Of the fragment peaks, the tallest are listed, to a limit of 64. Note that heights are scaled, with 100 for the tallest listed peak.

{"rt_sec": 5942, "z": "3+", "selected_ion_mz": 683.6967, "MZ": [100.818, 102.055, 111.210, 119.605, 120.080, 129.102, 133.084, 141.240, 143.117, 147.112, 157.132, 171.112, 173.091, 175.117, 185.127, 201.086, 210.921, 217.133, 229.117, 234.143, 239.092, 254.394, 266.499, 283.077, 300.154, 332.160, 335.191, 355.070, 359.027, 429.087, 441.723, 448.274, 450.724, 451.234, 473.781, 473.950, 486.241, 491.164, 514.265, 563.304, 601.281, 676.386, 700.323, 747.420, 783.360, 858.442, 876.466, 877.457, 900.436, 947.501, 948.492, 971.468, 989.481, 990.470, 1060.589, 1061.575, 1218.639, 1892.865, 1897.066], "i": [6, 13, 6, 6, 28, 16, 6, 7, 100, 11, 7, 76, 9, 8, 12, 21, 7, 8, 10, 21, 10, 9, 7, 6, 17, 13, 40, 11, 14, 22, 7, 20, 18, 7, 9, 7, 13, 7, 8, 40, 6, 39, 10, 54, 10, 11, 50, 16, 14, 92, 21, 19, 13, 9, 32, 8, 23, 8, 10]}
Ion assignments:
- a2, 143.117
- y9, 947.501
- b2, 171.112
- y7, 747.420
- y8, 876.466
- y3, 335.191
- y5, 563.304
- y6, 676.386
- y10, 1060.589
- immonium F, 120.080
- y12, 1218.639
- internal AE, 201.086
- y2, 234.143
- y4, 448.274
- b10-H2O, 971.468
- b3, 300.154
- y1-H2O, 129.102
- b9-H2O, 900.436
- internal SPF, 332.160
- immonium E, 102.055
- b10, 989.481
- internal AI, 185.127
- y1, 147.112
- y8-H2O, 858.442
- internal VE, 229.117
- b7-H2O, 700.323
- internal AE-CO, 173.091
- internal AI-CO, 157.132
Hits:
* AVESPFSLSAIAEALDITSK [99%]
Modified residues: none; Calculated mass: 2048.0678 Da; Mass error: +0.3 ppm; Bond coverage: 13 of 19

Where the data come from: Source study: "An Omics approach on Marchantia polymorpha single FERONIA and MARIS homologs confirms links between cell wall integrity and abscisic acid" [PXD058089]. The biological source of the sample is Marchantia polymorpha. Conditions of this sample: run type: fraction series; material: thallus with rhizoids; pooled conditions: Tak-1, Tak-2, Mpfer-1, Mpmri-1; extract: strong cation exchange fractionation; fraction: SCX fraction 6. Digest: trypsin. Spectra were recorded on Q Exactive Plus using HCD fragmentation.